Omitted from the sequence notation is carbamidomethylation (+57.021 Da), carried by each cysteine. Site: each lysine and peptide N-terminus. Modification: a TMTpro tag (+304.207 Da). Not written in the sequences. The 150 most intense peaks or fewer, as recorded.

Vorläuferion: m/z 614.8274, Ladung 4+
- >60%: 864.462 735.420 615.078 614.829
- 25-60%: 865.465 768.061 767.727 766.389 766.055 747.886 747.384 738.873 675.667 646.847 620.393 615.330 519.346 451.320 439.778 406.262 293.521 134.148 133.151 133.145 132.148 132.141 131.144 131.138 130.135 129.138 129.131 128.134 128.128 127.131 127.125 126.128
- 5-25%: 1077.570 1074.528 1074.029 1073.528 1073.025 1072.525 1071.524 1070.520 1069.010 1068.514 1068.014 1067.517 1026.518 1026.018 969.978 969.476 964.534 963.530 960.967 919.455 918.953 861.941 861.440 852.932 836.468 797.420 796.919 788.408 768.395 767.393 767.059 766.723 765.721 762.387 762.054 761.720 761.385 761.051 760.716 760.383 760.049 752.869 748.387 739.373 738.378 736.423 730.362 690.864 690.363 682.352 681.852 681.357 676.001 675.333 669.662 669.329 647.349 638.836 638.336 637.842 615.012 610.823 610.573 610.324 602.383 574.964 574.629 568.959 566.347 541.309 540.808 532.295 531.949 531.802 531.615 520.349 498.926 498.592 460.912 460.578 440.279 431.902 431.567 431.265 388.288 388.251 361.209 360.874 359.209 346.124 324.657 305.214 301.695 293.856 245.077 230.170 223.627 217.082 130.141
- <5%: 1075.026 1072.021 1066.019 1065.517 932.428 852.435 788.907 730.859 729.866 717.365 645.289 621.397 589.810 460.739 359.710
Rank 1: TLTDEVNSPDSDRRDK
Match confidence: almost certain
Theoretical neutral mass: 2455.2800 Da | Precursor mass error: +0.2 ppm | Share of listed intensity explained: 78% | Bonds covered: 12 of 15 | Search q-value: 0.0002 | Organism: Mus musculus | Stretches of unproven order: P9-D10, S11-D12
Matched peaks: 615.078: parent++++ iso1; 864.462: b5; 735.420: b4; 614.829: parent++++; 293.521: y4+++; 747.384: y10++; 133.145: reporter ion; 131.138: reporter ion; 132.141: reporter ion; 519.346: b2; 127.125: reporter ion; 133.151: reporter ion; 406.262: b1; 134.148: reporter ion; 439.778: y4++; 738.873: y10-NH3++; 130.135: reporter ion; 646.847: y8++; 131.144: reporter ion; 129.131: reporter ion; 747.886: y10++ iso1; 128.128: reporter ion; 126.128: reporter ion; 615.330: parent++++ iso2; 865.465: b5 iso1; 132.148: reporter ion; 451.320: y1; 127.131: reporter ion; 129.138: reporter ion; 128.134: reporter ion; 620.393: b3; 305.214: whole tag; 130.141: reporter ion; 690.363: y9++; 736.423: b4 iso1; 360.874: y6+++; 540.808: y6++; 739.373: y10-NH3++ iso1; 638.336: y8-NH3++; 963.530: b6; 574.629: y12+++; 647.349: y8++ iso1; 293.856: y4+++ iso1; 738.378: y10-H2O++; 531.615: y11+++; 681.852: y9-NH3++; 574.964: y12+++ iso1; 690.864: y9++ iso1; 245.077: DE internal; 610.573: parent-NH3++++; 637.842: y8-H2O++; 440.279: y4++ iso1; 796.919: y11++; 836.468: a5; 431.567: y8+++; 610.823: parent-NH3++++ iso1; 531.949: y11+++ iso1; 531.802: y6-H2O++; 638.836: y8-NH3++ iso1; 797.420: y11++ iso1; 861.440: y12++; 217.082: TD internal; 681.357: y9-H2O++; 460.578: y9+++; 361.209: y6+++ iso1; 1026.518: y15++ iso1; 602.383: b3-H2O; 969.978: y14++ iso1; 861.941: y12++ iso1; 969.476: y14++; 541.309: y6++ iso1; 498.592: y10+++; 669.662: b15+++ iso1; 431.902: y8+++ iso1; 431.265: y4-NH3++; 1026.018: y15++; 919.455: y13++ iso1; 566.347: y2; 532.295: y6-NH3++; 682.352: y9-NH3++ iso1; 918.953: y13++; 1077.570: b7; 852.932: y12-NH3++; 788.408: y11-NH3++; 520.349: b2 iso1; 346.124: TDE internal; 960.967: y14-NH3++; 964.534: b6 iso1; 748.387: y10++ iso2; 610.324: parent-H2O++++; 460.912: y9+++ iso1; 498.926: y10+++ iso1; 669.329: b15+++; 852.435: y12-H2O++; 589.810: y7-NH3++; 621.397: b3 iso1; 788.907: y11-NH3++ iso1

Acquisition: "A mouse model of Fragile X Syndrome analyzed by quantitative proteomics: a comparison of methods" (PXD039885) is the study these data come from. The biological material was derived from Mus musculus. Experimental condition: material: cerebellum; tmt mix: wild type and Fmr1 knockout. The digesting enzyme was trypsin. The peptide ions were fragmented by HCD; the mass spectrometer was Orbitrap Eclipse.